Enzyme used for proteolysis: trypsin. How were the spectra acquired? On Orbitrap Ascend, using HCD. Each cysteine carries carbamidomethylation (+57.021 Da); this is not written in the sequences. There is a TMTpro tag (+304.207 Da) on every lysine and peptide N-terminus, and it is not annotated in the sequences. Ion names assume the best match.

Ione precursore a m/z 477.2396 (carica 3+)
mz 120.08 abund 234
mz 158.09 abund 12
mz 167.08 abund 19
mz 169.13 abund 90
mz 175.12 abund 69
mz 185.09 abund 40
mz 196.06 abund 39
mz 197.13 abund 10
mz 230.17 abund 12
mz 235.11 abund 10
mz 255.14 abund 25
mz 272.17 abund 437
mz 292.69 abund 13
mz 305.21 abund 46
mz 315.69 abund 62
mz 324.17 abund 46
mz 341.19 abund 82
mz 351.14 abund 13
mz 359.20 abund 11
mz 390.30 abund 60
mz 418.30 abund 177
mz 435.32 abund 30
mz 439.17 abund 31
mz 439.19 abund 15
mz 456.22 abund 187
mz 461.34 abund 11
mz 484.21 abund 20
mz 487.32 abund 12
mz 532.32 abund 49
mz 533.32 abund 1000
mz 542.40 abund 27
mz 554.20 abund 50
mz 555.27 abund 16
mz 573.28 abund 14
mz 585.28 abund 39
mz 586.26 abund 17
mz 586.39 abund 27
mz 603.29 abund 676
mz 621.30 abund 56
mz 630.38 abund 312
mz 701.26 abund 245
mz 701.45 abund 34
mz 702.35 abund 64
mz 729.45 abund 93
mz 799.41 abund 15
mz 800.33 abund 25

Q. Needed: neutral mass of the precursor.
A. From (m/z − 1.00728) × 3 we get 1428.697 Da.

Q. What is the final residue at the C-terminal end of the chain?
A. That is arginine (R).

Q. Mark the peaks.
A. 175.12 y1 +R | 272.17 y2 +P | 439.17 y3 +S[+79.9663] | 554.20 y4 +D | 701.26 y5 +F | 351.14 y5(2+) | 800.33 y6 +V | 418.30 b1 +L | 533.32 b2 +D | 630.38 b3 +P | 729.45 b4 +V | 158.09 y1-17 | 255.14 y2-17 | 341.19 y3-98 | 456.22 y4-98 | 603.29 y5-98 | 702.35 y6-98 | 799.41 y7-98 | 390.30 a1 | 701.45 a4 | 169.13 internal PV-28 | 197.13 internal PV | 120.08 imm(F) | 305.21 cleaved tag

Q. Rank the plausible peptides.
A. LDPVFDS[+79.9663]PR (0.99)

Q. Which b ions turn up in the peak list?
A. b1, b2, b3 and b4.

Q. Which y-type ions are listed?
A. y1, y2, y3, y4, y5 and y6.

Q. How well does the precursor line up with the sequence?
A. Since the calculated m/z is 477.2398, the error works out to -0.4 ppm.

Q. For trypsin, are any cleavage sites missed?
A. The peptide contains none.